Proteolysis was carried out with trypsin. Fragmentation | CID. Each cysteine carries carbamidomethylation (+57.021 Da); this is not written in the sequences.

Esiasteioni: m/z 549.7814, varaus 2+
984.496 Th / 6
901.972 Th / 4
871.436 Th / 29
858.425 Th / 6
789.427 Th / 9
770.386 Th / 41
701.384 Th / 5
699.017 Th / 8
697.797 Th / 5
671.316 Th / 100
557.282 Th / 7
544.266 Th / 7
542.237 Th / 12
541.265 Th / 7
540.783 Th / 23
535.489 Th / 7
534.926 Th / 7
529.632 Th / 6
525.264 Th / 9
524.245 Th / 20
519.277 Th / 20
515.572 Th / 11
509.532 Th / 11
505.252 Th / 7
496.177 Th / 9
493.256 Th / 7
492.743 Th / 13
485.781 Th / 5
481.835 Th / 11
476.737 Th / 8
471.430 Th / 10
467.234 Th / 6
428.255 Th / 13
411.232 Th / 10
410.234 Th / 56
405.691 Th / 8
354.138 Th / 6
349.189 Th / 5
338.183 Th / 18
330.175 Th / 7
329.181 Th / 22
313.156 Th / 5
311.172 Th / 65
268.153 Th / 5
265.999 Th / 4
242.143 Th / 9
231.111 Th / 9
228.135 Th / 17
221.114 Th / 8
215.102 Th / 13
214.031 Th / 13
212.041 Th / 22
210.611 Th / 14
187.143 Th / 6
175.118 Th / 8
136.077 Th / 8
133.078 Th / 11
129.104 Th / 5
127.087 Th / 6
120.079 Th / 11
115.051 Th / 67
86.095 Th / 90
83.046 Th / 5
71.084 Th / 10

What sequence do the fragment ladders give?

With m/z 549.7814 and charge 2+, the precursor has a neutral mass of 1097.548 Da.

y series from the C-terminal end, starting value H2O + H+ (19.018):
y1 175.118: +156.100 = R
y2 338.183: +163.065 = Y
y3 467.234: +129.051 = E
y4 524.245: +57.011 = G
y5 671.316: +147.071 = F
y6 770.386: +99.070 = V
y7 871.436: +101.050 = T
Difference between MH+ and the last y ion: 227.12 = a gap that could be A + R, or L/I + N, or Q + V

b series, read from the N-terminus, beginning at a proton (1.007):
b ion 115.051: +114.044 = perhaps N, or G + G
b ion 228.135: +113.084 = L/I
b ion 329.181: +101.046 = T
b ion 428.255: +99.074 = V

These singly charged ions give only part of the sequence: <114.044>LTVFGEYR. I and L are not distinguished.

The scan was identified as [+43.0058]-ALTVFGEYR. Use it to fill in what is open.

The gap of 114.044 is [+43.0058]-A, calculated 114.043.
Calculated mass 1097.551 Da; observed 1097.548 Da.

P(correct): 90%
Peak annotations: imm L/I (86.095), b1 (115.051), imm F (120.079), imm Y (136.077), y1 (175.118), b2 (228.135), b3-H2O (311.172), b3 (329.181), y2 (338.183), b4-H2O (410.234), b4 (428.255), y3 (467.234), y4 (524.245), precursor-H2O²⁺ (540.783), precursor-NH3²⁺ (541.265), y5 (671.316), y6 (770.386), y7 (871.436), y8 (984.496)